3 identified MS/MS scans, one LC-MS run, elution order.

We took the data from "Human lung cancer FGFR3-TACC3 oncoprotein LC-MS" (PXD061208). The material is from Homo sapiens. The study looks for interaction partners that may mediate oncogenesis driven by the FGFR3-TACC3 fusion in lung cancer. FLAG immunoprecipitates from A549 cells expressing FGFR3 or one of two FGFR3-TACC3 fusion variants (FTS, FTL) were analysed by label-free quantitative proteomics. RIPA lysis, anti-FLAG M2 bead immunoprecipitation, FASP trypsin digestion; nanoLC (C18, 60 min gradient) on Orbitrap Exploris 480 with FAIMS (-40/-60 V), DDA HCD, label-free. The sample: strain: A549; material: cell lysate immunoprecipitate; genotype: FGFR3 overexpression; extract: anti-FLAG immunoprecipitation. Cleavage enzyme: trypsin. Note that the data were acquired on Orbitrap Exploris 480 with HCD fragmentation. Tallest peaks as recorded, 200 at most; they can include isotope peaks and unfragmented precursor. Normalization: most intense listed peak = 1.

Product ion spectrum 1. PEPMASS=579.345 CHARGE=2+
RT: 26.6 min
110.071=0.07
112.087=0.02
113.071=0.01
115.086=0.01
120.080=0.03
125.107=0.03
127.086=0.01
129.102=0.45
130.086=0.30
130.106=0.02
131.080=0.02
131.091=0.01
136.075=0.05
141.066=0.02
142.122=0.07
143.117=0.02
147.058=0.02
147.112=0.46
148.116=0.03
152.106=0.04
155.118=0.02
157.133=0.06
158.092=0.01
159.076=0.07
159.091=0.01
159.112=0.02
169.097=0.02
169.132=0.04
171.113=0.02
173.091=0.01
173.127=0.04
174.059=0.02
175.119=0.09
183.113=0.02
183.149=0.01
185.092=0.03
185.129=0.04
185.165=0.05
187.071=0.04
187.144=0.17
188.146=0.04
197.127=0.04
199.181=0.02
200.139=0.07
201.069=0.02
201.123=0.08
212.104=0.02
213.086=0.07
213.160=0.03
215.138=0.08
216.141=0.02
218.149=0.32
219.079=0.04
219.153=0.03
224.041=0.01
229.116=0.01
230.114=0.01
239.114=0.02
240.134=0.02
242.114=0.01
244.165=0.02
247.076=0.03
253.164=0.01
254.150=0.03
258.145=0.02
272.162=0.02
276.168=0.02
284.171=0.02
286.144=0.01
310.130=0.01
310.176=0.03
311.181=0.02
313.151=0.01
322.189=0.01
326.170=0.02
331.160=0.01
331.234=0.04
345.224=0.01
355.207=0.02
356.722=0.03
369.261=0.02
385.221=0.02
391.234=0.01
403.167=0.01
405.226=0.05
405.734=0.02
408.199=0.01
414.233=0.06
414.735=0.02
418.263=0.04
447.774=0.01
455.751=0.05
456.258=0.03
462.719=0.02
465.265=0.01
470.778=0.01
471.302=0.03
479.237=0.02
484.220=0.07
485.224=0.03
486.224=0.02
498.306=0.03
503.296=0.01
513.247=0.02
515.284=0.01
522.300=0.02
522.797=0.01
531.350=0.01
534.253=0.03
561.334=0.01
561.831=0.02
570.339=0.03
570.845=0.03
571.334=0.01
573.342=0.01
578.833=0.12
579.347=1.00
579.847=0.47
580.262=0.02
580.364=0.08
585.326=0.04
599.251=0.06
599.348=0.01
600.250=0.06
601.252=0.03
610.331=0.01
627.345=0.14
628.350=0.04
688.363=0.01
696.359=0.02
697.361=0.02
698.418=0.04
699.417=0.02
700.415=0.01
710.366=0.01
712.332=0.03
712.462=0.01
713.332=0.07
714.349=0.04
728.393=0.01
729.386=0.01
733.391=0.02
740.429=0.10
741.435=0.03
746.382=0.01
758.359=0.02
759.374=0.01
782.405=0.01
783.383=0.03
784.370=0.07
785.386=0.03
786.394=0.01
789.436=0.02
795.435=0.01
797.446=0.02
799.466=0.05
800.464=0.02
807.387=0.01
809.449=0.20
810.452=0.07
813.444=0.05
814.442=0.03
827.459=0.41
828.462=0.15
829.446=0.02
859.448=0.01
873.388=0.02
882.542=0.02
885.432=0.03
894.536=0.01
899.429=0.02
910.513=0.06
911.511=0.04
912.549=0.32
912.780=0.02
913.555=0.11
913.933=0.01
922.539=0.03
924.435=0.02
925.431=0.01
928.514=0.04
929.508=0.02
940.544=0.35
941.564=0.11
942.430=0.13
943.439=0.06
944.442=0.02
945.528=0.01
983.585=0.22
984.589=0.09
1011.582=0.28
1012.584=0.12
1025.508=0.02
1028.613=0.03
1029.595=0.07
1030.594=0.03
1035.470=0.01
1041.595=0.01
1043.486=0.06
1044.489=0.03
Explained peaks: y1 +K = 147.112 | y2 +A = 218.149 | y3 +L = 331.234 | y4 +S = 418.263 | y5 +I = 531.350 | y7 +EE = 789.436 | y8 +R = 945.528 | b2 +VL = 213.160 | b3 +R = 369.261 | b4 +E = 498.306 | b5 +E = 627.345 | b6 +I = 740.429 | b7 +S = 827.459 | b7 2+ = 414.233 | b8 +L = 940.544 | b8 2+ = 470.778 | b9 +A = 1011.582 | y1-H2O = 129.102 | y1-NH3 = 130.086 | y2-H2O = 200.139 | y2-NH3 = 201.123 | y6-NH3 2+ = 322.189 | y8-NH3 = 928.514 | y9-NH3 = 1041.595 | b7-H2O = 809.449 | b7-H2O 2+ = 405.226 | b8-H2O = 922.539 | a2 = 185.165 | a5 = 599.348 | a7 = 799.466 | a8 = 912.549 | a9 = 983.585 | prec-H2O 2+ = 570.339 | prec 2+ = 579.347 | int LA-CO = 157.133 | int LA = 185.129 | int SLA-H2O = 254.150 | int SLA = 272.162 | R-NH3 immonium = 112.087 | y1-H2O isotope = 130.106 | y1-NH3 isotope = 131.091 | y1 isotope = 148.116 | y2 isotope = 219.153 | b7 2+ isotope = 414.735 | prec-H2O 2+ isotope = 570.845 | prec 2+ isotope = 579.847 | b5 isotope = 628.350 | b6 isotope = 741.435 | a7 isotope = 800.464 | b7-H2O isotope = 810.452 | b7 isotope = 828.462 | a8 isotope = 913.555 | a9 isotope = 984.589 | b9 isotope = 1012.584
Call: VLREEISLAK, very high

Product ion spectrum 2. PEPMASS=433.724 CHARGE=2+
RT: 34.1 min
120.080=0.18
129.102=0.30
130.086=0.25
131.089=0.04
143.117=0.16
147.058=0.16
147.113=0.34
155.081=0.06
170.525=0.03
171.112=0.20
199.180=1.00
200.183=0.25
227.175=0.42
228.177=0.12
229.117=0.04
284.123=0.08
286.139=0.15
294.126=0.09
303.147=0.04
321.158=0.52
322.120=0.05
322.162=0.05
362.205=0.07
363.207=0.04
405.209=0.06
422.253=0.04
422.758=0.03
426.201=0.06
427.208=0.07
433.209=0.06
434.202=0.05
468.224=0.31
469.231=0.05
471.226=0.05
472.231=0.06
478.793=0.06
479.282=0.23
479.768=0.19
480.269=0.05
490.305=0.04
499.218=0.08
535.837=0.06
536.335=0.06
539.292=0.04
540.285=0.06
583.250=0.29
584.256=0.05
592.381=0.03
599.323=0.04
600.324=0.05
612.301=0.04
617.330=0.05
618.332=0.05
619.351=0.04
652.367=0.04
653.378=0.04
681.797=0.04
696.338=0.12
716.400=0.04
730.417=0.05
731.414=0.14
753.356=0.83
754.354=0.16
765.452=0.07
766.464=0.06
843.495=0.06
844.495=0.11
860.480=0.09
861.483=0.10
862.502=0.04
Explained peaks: y1 +K = 147.113 | y2 +C[+71.0371] = 321.158 | y3 +F = 468.224 | y4 +D = 583.250 | y5 +L = 696.338 | y6 +G = 753.356 | b2 +IG = 171.112 | y1-H2O = 129.102 | y1-NH3 = 130.086 | y2-H2O = 303.147 | a2 = 143.117 | int LD = 229.117 | int GLD = 286.139 | int FC[+71.0371]-CO = 294.126 | int FC[+71.0371] = 322.120 | int GLDF = 433.209 | F immonium = 120.080 | y1-NH3 isotope = 131.089 | y2 isotope = 322.162 | y3 isotope = 469.231 | y4 isotope = 584.256 | y6 isotope = 754.354
Call: IGLDFC[+71.0371]K, high

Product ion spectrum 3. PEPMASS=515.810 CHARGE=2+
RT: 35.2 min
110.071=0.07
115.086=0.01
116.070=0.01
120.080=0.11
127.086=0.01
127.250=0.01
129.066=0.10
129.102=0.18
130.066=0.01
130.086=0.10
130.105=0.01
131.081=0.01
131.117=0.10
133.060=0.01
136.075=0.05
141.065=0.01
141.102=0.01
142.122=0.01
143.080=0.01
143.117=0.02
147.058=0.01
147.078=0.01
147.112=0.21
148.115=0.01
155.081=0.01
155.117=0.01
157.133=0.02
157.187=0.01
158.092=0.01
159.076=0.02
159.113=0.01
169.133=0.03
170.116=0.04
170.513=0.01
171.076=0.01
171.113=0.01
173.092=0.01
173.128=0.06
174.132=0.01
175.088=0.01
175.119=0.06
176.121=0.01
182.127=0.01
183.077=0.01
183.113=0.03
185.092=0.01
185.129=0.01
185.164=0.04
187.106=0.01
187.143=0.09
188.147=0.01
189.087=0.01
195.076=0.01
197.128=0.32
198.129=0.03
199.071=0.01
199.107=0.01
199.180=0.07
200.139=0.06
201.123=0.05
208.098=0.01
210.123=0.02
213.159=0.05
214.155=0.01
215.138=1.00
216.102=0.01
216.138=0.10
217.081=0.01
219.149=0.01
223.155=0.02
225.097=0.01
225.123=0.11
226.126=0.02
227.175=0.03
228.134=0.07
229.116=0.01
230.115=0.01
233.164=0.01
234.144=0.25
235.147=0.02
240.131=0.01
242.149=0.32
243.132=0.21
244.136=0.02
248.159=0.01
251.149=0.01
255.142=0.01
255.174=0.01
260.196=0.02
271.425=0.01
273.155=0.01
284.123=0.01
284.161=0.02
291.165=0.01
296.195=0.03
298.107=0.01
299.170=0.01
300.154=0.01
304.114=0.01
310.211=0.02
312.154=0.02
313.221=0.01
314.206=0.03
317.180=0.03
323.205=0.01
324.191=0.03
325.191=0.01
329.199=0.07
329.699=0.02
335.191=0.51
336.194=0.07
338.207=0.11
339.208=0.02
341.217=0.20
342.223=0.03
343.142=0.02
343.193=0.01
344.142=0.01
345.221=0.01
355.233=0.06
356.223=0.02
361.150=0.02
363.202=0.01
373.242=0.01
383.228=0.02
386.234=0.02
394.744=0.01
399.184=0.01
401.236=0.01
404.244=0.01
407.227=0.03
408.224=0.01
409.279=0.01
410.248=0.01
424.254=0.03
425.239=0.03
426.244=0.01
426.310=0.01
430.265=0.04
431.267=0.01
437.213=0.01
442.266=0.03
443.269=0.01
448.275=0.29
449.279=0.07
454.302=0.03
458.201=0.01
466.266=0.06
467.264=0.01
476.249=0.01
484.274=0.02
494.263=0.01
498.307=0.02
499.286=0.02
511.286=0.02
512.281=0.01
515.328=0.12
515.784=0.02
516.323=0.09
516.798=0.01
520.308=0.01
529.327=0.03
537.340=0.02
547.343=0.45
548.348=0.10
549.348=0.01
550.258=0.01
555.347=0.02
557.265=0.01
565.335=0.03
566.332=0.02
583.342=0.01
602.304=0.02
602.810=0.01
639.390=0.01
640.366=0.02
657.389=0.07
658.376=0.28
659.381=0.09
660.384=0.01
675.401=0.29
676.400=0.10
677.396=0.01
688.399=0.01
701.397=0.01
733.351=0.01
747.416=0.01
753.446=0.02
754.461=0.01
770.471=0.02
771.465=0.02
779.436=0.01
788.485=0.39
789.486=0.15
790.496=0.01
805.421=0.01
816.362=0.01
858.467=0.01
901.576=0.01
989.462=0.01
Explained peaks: y1 +K = 147.112 | y2 +S = 234.144 | y3 +T = 335.191 | y4 +I = 448.275 | y5 +V = 547.343 | y6 +Q = 675.401 | y6 2+ = 338.207 | y7 +L = 788.485 | y7 2+ = 394.744 | y8 +I = 901.576 | b2 +EI = 243.132 | b4 +LQ = 484.274 | b5 +V = 583.342 | y1-H2O = 129.102 | y1-NH3 = 130.086 | y3-H2O = 317.180 | y4-H2O = 430.265 | y5-H2O = 529.327 | y6-H2O = 657.389 | y6-NH3 = 658.376 | y6-H2O 2+ = 329.199 | y7-H2O = 770.471 | y7-NH3 = 771.465 | y7-NH3 2+ = 386.234 | b2-H2O = 225.123 | b4-H2O = 466.266 | b5-H2O = 565.335 | a2 = 215.138 | a5 = 555.347 | int TS-H2O = 171.076 | int VI-CO = 185.164 | int TS = 189.087 | int IL-CO = 199.180 | int QV-CO = 200.139 | int VI = 213.159 | int LQ-CO = 214.155 | int IL = 227.175 | int QV = 228.134 | int LQ = 242.149 | int VIT-H2O = 296.195 | int VIT = 314.206 | int LQV = 341.217 | int ILQ = 355.233 | int VITS = 401.236 | int QVIT = 442.266 | int ILQV = 454.302 | y1-H2O isotope = 130.105 | y1 isotope = 148.115 | b2-H2O isotope = 226.126 | y2 isotope = 235.147 | b2 isotope = 244.136 | y6-H2O 2+ isotope = 329.699 | y3 isotope = 336.194 | int LQV isotope = 342.223 | y4-H2O isotope = 431.267 | int QVIT isotope = 443.269 | y4 isotope = 449.279 | y5 isotope = 548.348 | y5 2nd isotope = 549.348 | y6-NH3 isotope = 659.381 | y6-NH3 2nd isotope = 660.384 | y6 isotope = 676.400 | y7 isotope = 789.486 | y7 2nd isotope = 790.496
Call: EILQVITSK, very high